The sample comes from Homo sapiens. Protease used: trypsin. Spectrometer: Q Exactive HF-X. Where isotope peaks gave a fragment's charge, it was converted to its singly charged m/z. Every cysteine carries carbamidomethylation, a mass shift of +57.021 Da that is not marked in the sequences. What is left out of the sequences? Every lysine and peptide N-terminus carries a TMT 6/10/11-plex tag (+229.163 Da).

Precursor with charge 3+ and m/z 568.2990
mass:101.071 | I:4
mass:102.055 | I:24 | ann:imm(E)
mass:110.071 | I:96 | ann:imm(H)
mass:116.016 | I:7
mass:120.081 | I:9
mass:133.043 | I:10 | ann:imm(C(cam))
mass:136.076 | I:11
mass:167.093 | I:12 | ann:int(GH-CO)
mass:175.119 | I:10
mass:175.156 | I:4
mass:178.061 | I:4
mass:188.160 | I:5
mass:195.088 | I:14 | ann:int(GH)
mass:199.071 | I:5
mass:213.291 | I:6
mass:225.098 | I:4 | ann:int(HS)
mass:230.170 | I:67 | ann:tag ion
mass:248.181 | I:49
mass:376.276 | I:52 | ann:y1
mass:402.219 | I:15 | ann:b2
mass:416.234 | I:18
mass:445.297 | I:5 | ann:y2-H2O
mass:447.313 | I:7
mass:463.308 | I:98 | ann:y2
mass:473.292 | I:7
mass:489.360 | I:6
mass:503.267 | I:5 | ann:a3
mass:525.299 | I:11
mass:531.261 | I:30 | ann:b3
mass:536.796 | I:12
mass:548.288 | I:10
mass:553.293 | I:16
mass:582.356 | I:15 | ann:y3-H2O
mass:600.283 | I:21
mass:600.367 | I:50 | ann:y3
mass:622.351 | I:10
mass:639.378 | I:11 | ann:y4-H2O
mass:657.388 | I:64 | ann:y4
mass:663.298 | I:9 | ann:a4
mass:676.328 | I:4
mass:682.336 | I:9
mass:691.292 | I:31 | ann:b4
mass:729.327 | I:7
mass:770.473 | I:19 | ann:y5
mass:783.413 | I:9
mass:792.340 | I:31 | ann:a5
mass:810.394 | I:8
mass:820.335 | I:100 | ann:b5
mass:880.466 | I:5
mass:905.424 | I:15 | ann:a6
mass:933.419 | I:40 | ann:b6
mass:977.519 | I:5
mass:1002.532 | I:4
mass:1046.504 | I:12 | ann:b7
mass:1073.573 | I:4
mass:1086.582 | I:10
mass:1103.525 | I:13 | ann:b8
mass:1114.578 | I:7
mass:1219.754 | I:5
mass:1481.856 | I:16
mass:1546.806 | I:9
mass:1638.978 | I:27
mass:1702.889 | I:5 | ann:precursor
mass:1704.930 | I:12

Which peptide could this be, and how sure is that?
GDECELLGHSK
Match probability: 0.99

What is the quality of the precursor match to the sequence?
Calculated m/z 568.2993 implies an error of -0.6 ppm.

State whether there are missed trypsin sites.
It has none.

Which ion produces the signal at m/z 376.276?
You are looking at y1 at m/z 376.276, which corresponds to the last residue (K), charge 1+.

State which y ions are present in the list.
y1, y2, y3, y4 and y5.